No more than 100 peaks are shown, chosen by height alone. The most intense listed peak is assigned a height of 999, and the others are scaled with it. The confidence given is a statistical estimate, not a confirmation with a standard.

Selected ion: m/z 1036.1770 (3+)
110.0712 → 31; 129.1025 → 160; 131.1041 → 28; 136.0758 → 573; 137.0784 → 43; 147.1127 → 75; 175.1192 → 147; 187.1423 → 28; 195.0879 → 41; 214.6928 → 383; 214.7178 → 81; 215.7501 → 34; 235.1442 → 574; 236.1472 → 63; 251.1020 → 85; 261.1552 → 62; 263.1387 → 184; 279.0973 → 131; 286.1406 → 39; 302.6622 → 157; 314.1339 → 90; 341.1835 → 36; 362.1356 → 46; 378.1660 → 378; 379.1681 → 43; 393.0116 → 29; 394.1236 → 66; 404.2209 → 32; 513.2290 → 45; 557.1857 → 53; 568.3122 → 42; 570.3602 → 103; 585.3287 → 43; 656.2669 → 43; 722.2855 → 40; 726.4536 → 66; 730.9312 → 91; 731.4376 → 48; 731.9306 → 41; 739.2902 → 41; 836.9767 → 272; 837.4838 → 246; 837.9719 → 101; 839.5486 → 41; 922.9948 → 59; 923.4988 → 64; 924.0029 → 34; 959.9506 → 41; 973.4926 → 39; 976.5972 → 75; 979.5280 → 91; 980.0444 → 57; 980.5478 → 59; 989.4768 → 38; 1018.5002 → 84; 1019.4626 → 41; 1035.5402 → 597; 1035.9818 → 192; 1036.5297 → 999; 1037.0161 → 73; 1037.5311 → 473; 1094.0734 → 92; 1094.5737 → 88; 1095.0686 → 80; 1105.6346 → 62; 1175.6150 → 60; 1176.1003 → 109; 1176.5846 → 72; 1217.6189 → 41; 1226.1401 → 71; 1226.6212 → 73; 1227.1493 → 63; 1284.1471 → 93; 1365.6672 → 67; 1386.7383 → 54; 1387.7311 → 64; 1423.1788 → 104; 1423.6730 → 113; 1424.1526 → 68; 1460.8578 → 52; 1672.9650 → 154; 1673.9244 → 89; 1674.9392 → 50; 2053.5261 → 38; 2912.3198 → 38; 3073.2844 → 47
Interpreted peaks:
147.1127 y1
261.1552 y3
570.3602 y6
726.4536 y7
839.5486 y8
976.5972 y9
1105.6346 y10
1460.8578 y13
730.9312 y13^2
1672.9650 y15
836.9767 y15^2
922.9948 y17^2
979.5280 y18^2
1094.0734 y20^2
1175.6150 y21^2
1226.1401 y22^2
263.1387 b2
378.1660 b3
656.2669 b5
129.1025 y1-H2O
1217.6189 y22-NH3^2
739.2902 b6-H2O
235.1442 a2
251.1020 internal YD-CO
279.0973 internal YD
286.1406 internal DLG
341.1835 internal PDK
394.1236 internal DYD
557.1857 internal YDYD
568.3122 internal PDKNI
110.0712 immonium H
136.0758 immonium Y
137.0784 immonium Y M+1
236.1472 a2 M+1
379.1681 b3 M+1
731.4376 y13^2 M+1
837.4838 y15^2 M+1
923.4988 y17^2 M+1
924.0029 y17^2 M+2
1094.5737 y20^2 M+1
1095.0686 y20^2 M+2
Candidate: VYDYDTYNDLGDPDKNIEHLRPVLGGK (confident)
Chemical formula: C138H208N36O46 | Monoisotopic mass: 3105.5043 Da | Explained intensity: 47% | Backbone bonds with an ion: 16 of 26 | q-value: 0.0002 | Neutral mass: 3105.509 Da

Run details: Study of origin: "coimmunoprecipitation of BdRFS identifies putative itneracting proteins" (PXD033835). Derived from Brachypodium distachyon. Experimental condition: material: leaf; health: healthy; extract: co-immunoprecipitation eluate, in-gel trypsin digest. Cleavage enzyme: trypsin. Recorded with HCD fragmentation (instrument: Q Exactive HF).